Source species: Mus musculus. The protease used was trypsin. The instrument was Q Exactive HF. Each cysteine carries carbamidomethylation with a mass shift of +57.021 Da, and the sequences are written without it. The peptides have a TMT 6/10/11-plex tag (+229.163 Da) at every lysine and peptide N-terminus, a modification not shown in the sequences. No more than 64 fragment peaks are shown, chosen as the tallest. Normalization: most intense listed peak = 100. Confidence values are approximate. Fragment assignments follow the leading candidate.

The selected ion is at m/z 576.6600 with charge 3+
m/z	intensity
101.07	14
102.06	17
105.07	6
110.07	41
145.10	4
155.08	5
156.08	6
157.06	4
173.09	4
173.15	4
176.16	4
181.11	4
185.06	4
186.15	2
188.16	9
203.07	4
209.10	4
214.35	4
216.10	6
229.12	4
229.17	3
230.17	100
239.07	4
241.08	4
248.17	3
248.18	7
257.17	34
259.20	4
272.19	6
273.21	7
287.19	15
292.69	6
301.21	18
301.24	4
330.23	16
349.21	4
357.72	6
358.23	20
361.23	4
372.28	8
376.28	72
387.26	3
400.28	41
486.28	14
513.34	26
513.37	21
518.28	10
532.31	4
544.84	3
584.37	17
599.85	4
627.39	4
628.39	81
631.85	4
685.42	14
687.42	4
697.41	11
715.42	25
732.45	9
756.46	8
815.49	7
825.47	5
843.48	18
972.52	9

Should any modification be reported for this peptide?
No modification to report.

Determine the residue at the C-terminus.
That is lysine (K).

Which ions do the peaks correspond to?
376.28 -> y1 | 513.34 -> y2 | 257.17 -> y2 2+ | 584.37 -> y3 | 292.69 -> y3 2+ | 685.42 -> y4 | 756.46 -> y5 | 301.21 -> b1 | 400.28 -> b2 | 513.37 -> b3 | 628.39 -> b4 | 715.42 -> b5 | 843.48 -> b6 | 972.52 -> b7 | 697.41 -> b5-H2O | 825.47 -> b6-H2O | 273.21 -> a1 | 372.28 -> a2 | 687.42 -> a5 | 815.49 -> a6 | 145.10 -> internal AT-CO | 155.08 -> internal AT-H2O | 173.09 -> internal AT | 181.11 -> internal AH-CO | 185.06 -> internal DS-H2O | 203.07 -> internal DS | 209.10 -> internal AH | 216.10 -> internal SQ | 229.12 -> internal LD | 101.07 -> imm Q | 102.06 -> imm E | 110.07 -> imm H | 230.17 -> tag ion

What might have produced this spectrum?
AVLDSQEATAHK (0.90)

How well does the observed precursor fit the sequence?
theoretical_mz=576.6613; error=-2.2 ppm.